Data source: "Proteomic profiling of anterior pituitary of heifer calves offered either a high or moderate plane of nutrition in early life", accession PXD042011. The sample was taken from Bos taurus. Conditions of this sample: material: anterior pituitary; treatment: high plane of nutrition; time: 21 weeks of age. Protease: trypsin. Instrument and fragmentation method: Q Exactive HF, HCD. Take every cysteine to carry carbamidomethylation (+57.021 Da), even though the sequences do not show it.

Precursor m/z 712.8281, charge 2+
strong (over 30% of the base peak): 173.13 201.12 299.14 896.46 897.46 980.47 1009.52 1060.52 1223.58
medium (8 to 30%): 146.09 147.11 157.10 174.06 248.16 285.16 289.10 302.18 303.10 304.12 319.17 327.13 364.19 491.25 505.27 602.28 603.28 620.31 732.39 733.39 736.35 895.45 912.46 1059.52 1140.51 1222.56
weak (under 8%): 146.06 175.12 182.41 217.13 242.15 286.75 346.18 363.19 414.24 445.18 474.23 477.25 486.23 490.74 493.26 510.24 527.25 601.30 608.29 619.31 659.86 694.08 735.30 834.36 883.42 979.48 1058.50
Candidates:
#1 GVQCPFGAMCAVK, probability 99%
Formula: C60H97N17O17S3 | Theoretical neutral mass: 1423.6410 Da | Mass error: +0.4 ppm | Share of listed intensity explained: 16% | Bond coverage: 8 of 12 | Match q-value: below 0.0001 | Protein: Agrin (AGRN, A0A3Q1LTY7) | Position in protein: 472-484 | Protein's organism: Bos taurus | Precursor neutral mass: 1423.642 Da | Order not shown by the fragments: G1-V2, G7-A8, C10-V12
Annotation:
  980.47 y9
  285.16 b3
  1140.51 y10
  147.11 y1
  157.10 b2
  736.35 y7
  883.42 y8
  477.25 y4
  445.18 b4
  490.74 y9++
  608.29 y5